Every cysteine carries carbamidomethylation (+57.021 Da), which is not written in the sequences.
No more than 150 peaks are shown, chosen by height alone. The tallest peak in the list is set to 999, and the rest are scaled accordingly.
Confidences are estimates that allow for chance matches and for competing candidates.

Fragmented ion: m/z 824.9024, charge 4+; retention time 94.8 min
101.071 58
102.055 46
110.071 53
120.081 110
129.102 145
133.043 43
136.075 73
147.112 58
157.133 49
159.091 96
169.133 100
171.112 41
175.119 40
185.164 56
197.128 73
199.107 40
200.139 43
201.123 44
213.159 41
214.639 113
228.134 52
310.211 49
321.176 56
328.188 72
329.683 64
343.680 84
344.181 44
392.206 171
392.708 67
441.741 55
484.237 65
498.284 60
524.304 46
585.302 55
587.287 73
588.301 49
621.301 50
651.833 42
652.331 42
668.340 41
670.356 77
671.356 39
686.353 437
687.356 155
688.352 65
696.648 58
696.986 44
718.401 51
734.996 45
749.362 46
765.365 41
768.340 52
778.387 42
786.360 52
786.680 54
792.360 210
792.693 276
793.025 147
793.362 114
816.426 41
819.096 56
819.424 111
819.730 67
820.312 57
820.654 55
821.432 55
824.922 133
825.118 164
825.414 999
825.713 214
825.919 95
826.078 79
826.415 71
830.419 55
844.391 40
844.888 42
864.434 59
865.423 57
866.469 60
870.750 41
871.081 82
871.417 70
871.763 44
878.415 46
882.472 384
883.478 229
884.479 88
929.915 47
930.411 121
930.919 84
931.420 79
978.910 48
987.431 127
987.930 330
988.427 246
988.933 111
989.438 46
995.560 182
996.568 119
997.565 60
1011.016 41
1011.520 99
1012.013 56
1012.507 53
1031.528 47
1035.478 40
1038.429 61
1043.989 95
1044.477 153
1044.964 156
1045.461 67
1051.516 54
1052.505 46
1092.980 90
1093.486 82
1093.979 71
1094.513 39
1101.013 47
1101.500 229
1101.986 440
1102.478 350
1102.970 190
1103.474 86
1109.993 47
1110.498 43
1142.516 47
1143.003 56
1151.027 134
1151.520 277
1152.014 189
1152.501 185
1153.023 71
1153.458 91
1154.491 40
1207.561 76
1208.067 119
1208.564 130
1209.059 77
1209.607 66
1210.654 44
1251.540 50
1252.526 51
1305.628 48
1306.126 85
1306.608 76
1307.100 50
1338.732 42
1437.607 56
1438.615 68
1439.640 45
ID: TPLM(ox)QVPVLVDLNGNHLWVN(deam)CEQHYSSK at M+1
Match confidence: likely
Runners-up: TP(ox)LMQVPVLVDLN(deam)GNHLWVN(deam)CEQHYSSK, long shot; TPLM(ox)QVPVLVDLN(deam)GNHLWVN(deam)CEQHYSSK, long shot
Assignments for the leading candidate: immonium Q at 101.07 | immonium E at 102.06 | immonium H at 110.07 | y_1-H2O at 129.10 | immonium C(cam) at 133.04 | immonium Y at 136.08 | y_1 at 147.11 | immonium W at 159.09 | a_2 at 171.11 | b_2 at 199.11 | internal-PVL at 310.21 | y_3 at 321.18 | internal-LVD at 328.19 | y_4 at 484.24 | internal-PLM(ox)QV at 585.30 | b_5 at 587.29 | y_5 at 621.30 | b_6-H2O at 668.34 | b_6 at 686.35 | b_6 13C at 687.36 | y_6 at 749.36 | b_16-NH3^2 at 864.43 | y_22^3 at 870.75 | y_22^3 13C at 871.08 | y_22^3 13C2 at 871.42 | y_7 at 878.42 | b_8 at 882.47 | b_8 13C at 883.48 | b_8 13C2 at 884.48 | y_15^2 at 930.41 | y_15^2 13C at 930.92 | y_15^2 13C2 at 931.42 | y_16-NH3^2 at 978.91 | y_16^2 at 987.43 | y_16^2 13C at 987.93 | y_16^2 13C2 at 988.43 | y_16^2 13C3 at 988.93 | b_9 at 995.56 | b_9 13C at 996.57 | b_9 13C2 at 997.57 | y_17-NH3^2 at 1035.48 | y_8 at 1038.43 | y_17^2 at 1043.99 | y_18-NH3^2 at 1092.98 | y_18-NH3^2 13C at 1093.49 | y_18-NH3^2 13C2 at 1093.98 | y_18^2 at 1101.50 | y_19-NH3^2 at 1142.52 | y_19^2 at 1151.03 | y_19^2 13C at 1151.52 | y_19^2 13C2 at 1152.01 | y_9 at 1153.46 | y_20^2 at 1207.56 | y_20^2 13C at 1208.07 | y_20^2 13C2 at 1208.56 | y_20^2 13C3 at 1209.06 | b_21^2 at 1209.61 | y_10 at 1252.53 | y_22^2 at 1305.63 | y_22^2 13C at 1306.13 | y_11 at 1438.62

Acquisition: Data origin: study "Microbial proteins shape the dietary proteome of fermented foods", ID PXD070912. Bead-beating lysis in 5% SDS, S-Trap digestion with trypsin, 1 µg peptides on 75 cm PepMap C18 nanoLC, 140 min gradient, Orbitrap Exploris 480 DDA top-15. Sample conditions: material: tempeh; extract: SDS lysate, S-Trap tryptic peptides. For digestion, trypsin was used. Instrument used: Orbitrap Exploris 480. Fragmentation used: HCD.